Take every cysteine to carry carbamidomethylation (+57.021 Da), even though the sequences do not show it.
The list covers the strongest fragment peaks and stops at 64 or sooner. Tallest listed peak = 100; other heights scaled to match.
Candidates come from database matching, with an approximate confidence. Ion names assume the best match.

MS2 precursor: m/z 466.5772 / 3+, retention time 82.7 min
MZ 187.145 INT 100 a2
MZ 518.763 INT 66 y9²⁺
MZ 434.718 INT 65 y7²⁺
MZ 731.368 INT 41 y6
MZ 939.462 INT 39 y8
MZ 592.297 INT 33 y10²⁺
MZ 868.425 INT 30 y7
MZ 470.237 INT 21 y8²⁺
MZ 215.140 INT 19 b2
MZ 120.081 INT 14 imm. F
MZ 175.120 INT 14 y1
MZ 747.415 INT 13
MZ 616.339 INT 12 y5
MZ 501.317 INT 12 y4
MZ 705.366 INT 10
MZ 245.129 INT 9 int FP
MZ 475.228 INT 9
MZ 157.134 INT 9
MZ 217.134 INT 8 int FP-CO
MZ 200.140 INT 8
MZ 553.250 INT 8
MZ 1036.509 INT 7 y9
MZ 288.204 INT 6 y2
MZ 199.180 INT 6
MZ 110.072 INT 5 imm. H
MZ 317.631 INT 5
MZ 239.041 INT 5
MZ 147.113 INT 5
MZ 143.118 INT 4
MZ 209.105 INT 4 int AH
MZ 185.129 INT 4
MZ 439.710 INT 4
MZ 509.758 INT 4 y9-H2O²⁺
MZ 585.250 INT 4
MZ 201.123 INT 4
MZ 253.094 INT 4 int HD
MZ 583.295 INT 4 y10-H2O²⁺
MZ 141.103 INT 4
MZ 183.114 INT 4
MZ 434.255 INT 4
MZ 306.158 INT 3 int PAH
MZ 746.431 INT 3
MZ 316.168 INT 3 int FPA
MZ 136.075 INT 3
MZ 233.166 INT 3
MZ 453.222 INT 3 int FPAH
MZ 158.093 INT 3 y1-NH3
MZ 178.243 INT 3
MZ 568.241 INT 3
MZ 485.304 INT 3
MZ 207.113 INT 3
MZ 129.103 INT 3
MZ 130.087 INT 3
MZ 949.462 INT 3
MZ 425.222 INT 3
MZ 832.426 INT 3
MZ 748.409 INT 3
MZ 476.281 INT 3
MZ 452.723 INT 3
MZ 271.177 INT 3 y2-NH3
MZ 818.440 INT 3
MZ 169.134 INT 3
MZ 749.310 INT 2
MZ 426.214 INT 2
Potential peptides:
1) TLFPAHDDNVLR [99%]
Modified residues: none; Formula: C62H96N18O19; Precursor error: -0.1 ppm; Share of listed intensity explained: 77%; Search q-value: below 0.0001; Measured neutral mass: 1396.710 Da

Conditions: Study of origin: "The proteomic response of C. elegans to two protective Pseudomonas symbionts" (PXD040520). The sample analysed here came from Caenorhabditis elegans. Experimental condition: material: whole body; genotype: wild type; treatment: Escherichia coli OP50 (control); time: 12 h post L4 (young adult); medium: peptone-free medium plates. Digestion enzyme: trypsin. Acquisition: HCD on Orbitrap Fusion Lumos.